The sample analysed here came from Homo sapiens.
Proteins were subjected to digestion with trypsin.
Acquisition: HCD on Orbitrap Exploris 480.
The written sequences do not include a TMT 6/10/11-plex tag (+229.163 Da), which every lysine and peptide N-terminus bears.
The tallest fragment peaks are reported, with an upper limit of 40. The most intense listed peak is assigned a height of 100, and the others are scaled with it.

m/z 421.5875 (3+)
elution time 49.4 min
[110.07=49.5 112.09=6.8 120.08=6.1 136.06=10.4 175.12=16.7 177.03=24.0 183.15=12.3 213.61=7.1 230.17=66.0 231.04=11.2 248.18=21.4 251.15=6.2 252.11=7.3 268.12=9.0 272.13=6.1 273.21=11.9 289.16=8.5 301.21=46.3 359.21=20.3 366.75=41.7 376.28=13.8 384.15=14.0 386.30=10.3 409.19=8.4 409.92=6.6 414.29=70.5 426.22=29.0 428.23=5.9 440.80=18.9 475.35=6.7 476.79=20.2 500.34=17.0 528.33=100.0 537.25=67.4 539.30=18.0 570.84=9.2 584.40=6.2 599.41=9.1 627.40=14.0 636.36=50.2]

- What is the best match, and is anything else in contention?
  {"ALNVPLHNR": "confident"}

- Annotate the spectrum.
  H immonium: 110.07
R-NH3 immonium: 112.09
y1: 175.12
y3++: 213.61
intact tag: 230.17
int LH: 251.15
int HN: 252.11
y2-NH3: 272.13
a1: 273.21
y2: 289.16
b1: 301.21
a2: 386.30
y3-NH3: 409.19
b2: 414.29
y3: 426.22
a3: 500.34
b3: 528.33
y4: 539.30
a4: 599.41
b4: 627.40
y5: 636.36

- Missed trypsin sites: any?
  The peptide contains none.

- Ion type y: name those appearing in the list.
  y1, y2, y3, y4 and y5.

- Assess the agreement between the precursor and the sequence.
  The calculated m/z is 421.5892, so the error is -4.1 ppm.